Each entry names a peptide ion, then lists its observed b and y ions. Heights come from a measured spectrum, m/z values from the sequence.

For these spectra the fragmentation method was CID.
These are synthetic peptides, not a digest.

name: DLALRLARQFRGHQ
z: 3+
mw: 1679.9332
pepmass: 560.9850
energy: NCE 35
mass_to_charge: [171.082, 229.118, 249.133, 284.135, 285.174, 300.155, 322.667, 341.157, 377.235, 386.696, 413.239, 455.285, 464.747, 497.258, 500.265, 569.341, 592.849, 634.858, 644.326, 670.899, 682.425, 691.400, 699.410, 726.918, 753.462, 767.939, 772.385, 783.460, 909.563, 928.486, 999.523, 1037.621, 1112.607, 1184.690, 1381.792, 1397.812]
intensity: [1, 40, 5, 12, 2, 23, 1, 25, 5, 5, 14, 90, 100, 67, 18, 10, 22, 12, 26, 39, 10, 69, 85, 13, 16, 66, 43, 1, 3, 1, 1, 1, 1, 2, 1, 1]
annotation: ["y3²⁺", "b2", "y4²⁺", "y2", "b5²⁺", "b3", "y5²⁺", "y3", "b7²⁺", "y6²⁺", "b4", "b8²⁺", "y7²⁺", "y4", "y8²⁺", "b5", "b10²⁺", "y10²⁺", "y5", "b11²⁺", "b6", "y11²⁺", "b12²⁺", "y12²⁺", "b7", "b13²⁺", "y6", "y13²⁺", "b8", "y7", "y8", "b9", "y9", "b10", "y11", "b12"]

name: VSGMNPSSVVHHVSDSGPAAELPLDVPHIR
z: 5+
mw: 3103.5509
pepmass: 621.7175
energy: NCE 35
mass_to_charge: [175.119, 187.108, 207.799, 213.135, 244.129, 246.142, 261.661, 288.203, 311.195, 316.187, 353.882, 368.709, 375.170, 411.533, 420.575, 425.251, 425.262, 444.254, 444.556, 473.777, 476.605, 489.213, 495.612, 522.315, 524.623, 530.319, 540.919, 548.266, 559.927, 562.965, 586.265, 591.976, 592.277, 594.840, 615.956, 616.796, 639.635, 665.878, 666.330, 670.685, 673.297, 709.846, 714.404, 716.371, 720.344, 736.410, 742.915, 749.394, 752.695, 760.329, 767.359, 782.417, 786.431, 790.390, 811.428, 828.732, 839.386, 840.438, 843.944, 849.494, 859.398, 861.755, 872.789, 887.460, 887.912, 894.106, 923.431, 936.994, 939.792, 946.547, 954.484, 958.950, 973.491, 977.487, 1002.501, 1005.524, 1023.471, 1059.631, 1074.053, 1080.013, 1095.525, 1123.587, 1185.081, 1188.674, 1232.584, 1259.711, 1533.711]
intensity: [1, 2, 1, 2, 1, 1, 4, 1, 5, 7, 6, 1, 1, 1, 3, 9, 9, 1, 1, 100, 23, 5, 4, 19, 3, 30, 4, 3, 10, 1, 12, 1, 12, 29, 2, 1, 16, 7, 10, 2, 5, 2, 15, 3, 18, 11, 2, 5, 48, 2, 5, 3, 2, 4, 12, 3, 37, 11, 3, 3, 1, 1, 6, 2, 2, 1, 19, 1, 1, 11, 1, 13, 4, 1, 1, 1, 32, 1, 1, 8, 1, 1, 1, 1, 1, 1, 1]
annotation: ["y1", "b2", "y5³⁺", "y3²⁺", "b3", "y6³⁺", "y4²⁺", "y2", "y5²⁺", "y8³⁺", "y9³⁺", "y6²⁺", "b4", "b12³⁺", "y11³⁺", "y7²⁺", "y3", "y12³⁺", "b13³⁺", "y8²⁺", "y13³⁺", "b5", "y14³⁺", "y4", "y15³⁺", "y9²⁺", "b16³⁺", "b11²⁺", "b17³⁺", "y16³⁺", "b6", "y17³⁺", "b18³⁺", "y10²⁺", "b19³⁺", "b12²⁺", "b20³⁺", "y12²⁺", "b13²⁺", "y19³⁺", "b7", "b14²⁺", "y13²⁺", "y20³⁺", "b22³⁺", "y6", "y14²⁺", "y21³⁺", "b23³⁺", "b8", "b15²⁺", "y22³⁺", "y15²⁺", "b24³⁺", "y23³⁺", "b25³⁺", "b17²⁺", "y24³⁺", "y16²⁺", "y7", "b9", "b26³⁺", "y25³⁺", "y17²⁺", "b18²⁺", "b27³⁺", "b19²⁺", "y18²⁺", "b28³⁺", "y8", "y27³⁺", "b20²⁺", "y28³⁺", "b29³⁺", "y29³⁺", "y19²⁺", "b21²⁺", "y9", "y20²⁺", "b22²⁺", "b11", "y21²⁺", "b24²⁺", "y10", "b12", "y11", "b15"]

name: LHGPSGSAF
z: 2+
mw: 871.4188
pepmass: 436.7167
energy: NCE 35
mass_to_charge: [166.086, 203.116, 237.123, 251.150, 275.143, 308.172, 318.659, 324.155, 354.177, 380.175, 381.177, 405.224, 468.209, 492.257, 549.278, 565.262, 622.283, 636.310, 707.347, 759.342]
intensity: [61, 1, 15, 3, 1, 3, 1, 2, 23, 2, 3, 3, 1, 3, 4, 2, 3, 19, 100, 1]
annotation: ["y1", "b4²⁺", "y2", "b2", "b6²⁺", "b3", "b7²⁺", "y3", "b8²⁺", "y8²⁺", "y4", "b4", "y5", "b5", "b6", "y6", "y7", "b7", "b8", "y8"]

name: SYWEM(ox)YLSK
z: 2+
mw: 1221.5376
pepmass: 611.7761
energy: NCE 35
mass_to_charge: [234.145, 251.103, 329.167, 347.229, 437.182, 486.728, 510.292, 566.225, 568.260, 657.328, 713.260, 786.370, 876.323, 972.450, 989.407, 1076.439]
intensity: [14, 17, 1, 5, 9, 100, 8, 5, 5, 14, 5, 36, 5, 93, 26, 8]
annotation: ["y2", "b2", "y5²⁺", "y3", "b3", "y7²⁺", "y4", "b4", "y8²⁺", "y5", "b5", "y6", "b6", "y7", "b7", "b8"]

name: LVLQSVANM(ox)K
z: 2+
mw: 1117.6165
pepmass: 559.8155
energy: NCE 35
mass_to_charge: [213.160, 289.652, 294.148, 326.244, 333.168, 397.197, 408.191, 453.739, 454.302, 479.228, 503.273, 541.334, 578.297, 640.403, 665.329, 711.440, 793.387, 825.483, 906.471, 972.518, 1005.540]
intensity: [22, 1, 6, 11, 1, 3, 40, 100, 100, 48, 4, 27, 16, 16, 69, 17, 38, 3, 64, 3, 2]
annotation: ["b2", "y5²⁺", "y2", "b3", "y6²⁺", "y7²⁺", "y3", "y8²⁺", "b4", "y4", "y9²⁺", "b5", "y5", "b6", "y6", "b7", "y7", "b8", "y8", "b9", "y9"]

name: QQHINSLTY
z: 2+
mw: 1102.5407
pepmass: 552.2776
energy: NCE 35
mass_to_charge: [182.081, 254.137, 257.124, 283.129, 311.159, 354.675, 394.183, 396.213, 411.217, 424.219, 461.741, 483.245, 488.248, 507.267, 597.288, 621.310, 708.342, 710.372, 821.426, 847.431, 922.474, 975.489]
intensity: [22, 1, 1, 64, 1, 1, 3, 5, 9, 1, 100, 4, 1, 5, 5, 8, 6, 2, 66, 2, 23, 1]
annotation: ["y1", "b4²⁺", "b2", "y2", "b5²⁺", "b6²⁺", "b3", "y3", "b7²⁺", "y7²⁺", "b8²⁺", "y4", "y8²⁺", "b4", "y5", "b5", "b6", "y6", "b7", "y7", "b8", "y8"]

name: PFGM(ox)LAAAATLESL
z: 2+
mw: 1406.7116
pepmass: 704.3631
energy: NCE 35
mass_to_charge: [219.134, 245.128, 302.150, 348.177, 449.185, 461.261, 562.269, 562.308, 633.307, 633.345, 704.344, 704.383, 775.381, 775.420, 846.418, 846.457, 947.466, 959.541, 1060.550, 1106.576, 1163.598, 1189.592, 1276.624, 1310.666]
intensity: [5, 1, 2, 10, 4, 15, 77, 77, 87, 87, 1, 1, 100, 100, 94, 94, 31, 5, 21, 1, 2, 30, 3, 1]
annotation: ["y2", "b2", "b3", "y3", "b4", "y4", "b5", "y5", "b6", "y6", "b7", "y7", "b8", "y8", "b9", "y9", "b10", "y10", "b11", "y11", "y12", "b12", "b13", "y13"]

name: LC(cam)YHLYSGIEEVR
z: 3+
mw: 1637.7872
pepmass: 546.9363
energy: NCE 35
mass_to_charge: [175.119, 266.640, 274.122, 274.187, 287.626, 323.182, 344.168, 351.693, 395.209, 403.230, 425.699, 437.185, 469.215, 476.740, 497.726, 532.273, 533.282, 554.268, 574.244, 601.812, 618.790, 645.357, 683.311, 683.344, 687.328, 702.378, 732.845, 763.359, 789.410, 850.392, 937.424, 952.473, 994.445, 1065.557, 1107.529, 1236.572]
intensity: [12, 3, 26, 26, 3, 10, 9, 12, 9, 30, 35, 6, 15, 14, 12, 100, 39, 12, 15, 4, 11, 17, 77, 77, 10, 21, 7, 33, 27, 26, 6, 4, 30, 1, 7, 1]
annotation: ["y1", "y4²⁺", "b2", "y2", "b4²⁺", "y5²⁺", "b5²⁺", "y6²⁺", "y7²⁺", "y3", "b6²⁺", "b3", "b7²⁺", "y8²⁺", "b8²⁺", "y4", "y9²⁺", "b9²⁺", "b4", "y10²⁺", "b10²⁺", "y5", "b11²⁺", "y11²⁺", "b5", "y6", "b12²⁺", "y12²⁺", "y7", "b6", "b7", "y8", "b8", "y9", "b9", "b10"]

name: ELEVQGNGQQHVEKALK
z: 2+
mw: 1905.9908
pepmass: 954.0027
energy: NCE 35
mass_to_charge: [331.234, 372.177, 459.329, 471.245, 569.322, 588.372, 599.304, 610.786, 626.344, 654.855, 656.325, 660.321, 687.440, 768.418, 770.368, 788.889, 824.408, 824.499, 827.389, 880.950, 1080.616, 1083.506, 1137.637, 1220.565, 1251.680, 1308.702, 1319.634, 1436.760, 1448.676, 1535.829, 1576.771, 1647.808, 1664.871, 1760.893]
intensity: [14, 12, 20, 3, 3, 23, 3, 1, 2, 18, 3, 3, 14, 70, 5, 8, 81, 81, 1, 100, 6, 5, 27, 10, 10, 48, 23, 8, 22, 2, 11, 1, 1, 1]
annotation: ["y3", "b3", "y4", "b4", "y10²⁺", "y5", "b5", "b11²⁺", "y11²⁺", "y12²⁺", "b6", "b12²⁺", "y6", "y14²⁺", "b7", "b14²⁺", "b15²⁺", "y7", "b8", "b16²⁺", "y9", "b10", "y10", "b11", "y11", "y12", "b12", "y13", "b13", "y14", "b14", "b15", "y15", "b16"]